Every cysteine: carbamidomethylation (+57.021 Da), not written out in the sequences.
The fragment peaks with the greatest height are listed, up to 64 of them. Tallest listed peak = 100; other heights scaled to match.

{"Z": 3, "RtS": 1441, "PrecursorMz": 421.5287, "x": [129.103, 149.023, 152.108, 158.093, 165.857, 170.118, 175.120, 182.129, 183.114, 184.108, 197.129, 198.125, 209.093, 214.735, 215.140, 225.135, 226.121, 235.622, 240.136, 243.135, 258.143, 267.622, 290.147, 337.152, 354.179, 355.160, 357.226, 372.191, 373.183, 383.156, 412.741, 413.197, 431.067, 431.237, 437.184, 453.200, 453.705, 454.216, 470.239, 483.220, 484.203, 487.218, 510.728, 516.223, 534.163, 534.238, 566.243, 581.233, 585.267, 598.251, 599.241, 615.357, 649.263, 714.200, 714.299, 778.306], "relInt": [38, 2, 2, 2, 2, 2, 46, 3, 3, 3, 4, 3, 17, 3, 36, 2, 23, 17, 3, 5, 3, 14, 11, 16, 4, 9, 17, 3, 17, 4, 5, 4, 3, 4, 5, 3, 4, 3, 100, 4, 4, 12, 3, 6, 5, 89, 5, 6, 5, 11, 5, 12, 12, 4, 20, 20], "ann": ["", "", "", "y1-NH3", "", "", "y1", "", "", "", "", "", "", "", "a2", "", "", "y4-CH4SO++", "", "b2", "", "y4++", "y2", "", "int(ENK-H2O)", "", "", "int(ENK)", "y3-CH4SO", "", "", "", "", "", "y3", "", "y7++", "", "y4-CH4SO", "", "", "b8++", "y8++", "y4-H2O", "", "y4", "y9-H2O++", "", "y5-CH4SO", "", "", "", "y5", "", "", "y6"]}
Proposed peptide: LENKEDPM(ox)DR
Match confidence: 99%
Mods: oxidation on M8 | Calculated mass: 1261.5609 Da | Precursor mass error: +2.7 ppm | Cleavages seen: 8 of 9 | Protein match: Transmembrane protein 200A (TMEM200A, Q86VY9) | Neutral mass: 1261.564 Da

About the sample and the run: Sampled organism(s): Homo sapiens. The proteins had been digested by trypsin. Frag. method: HCD.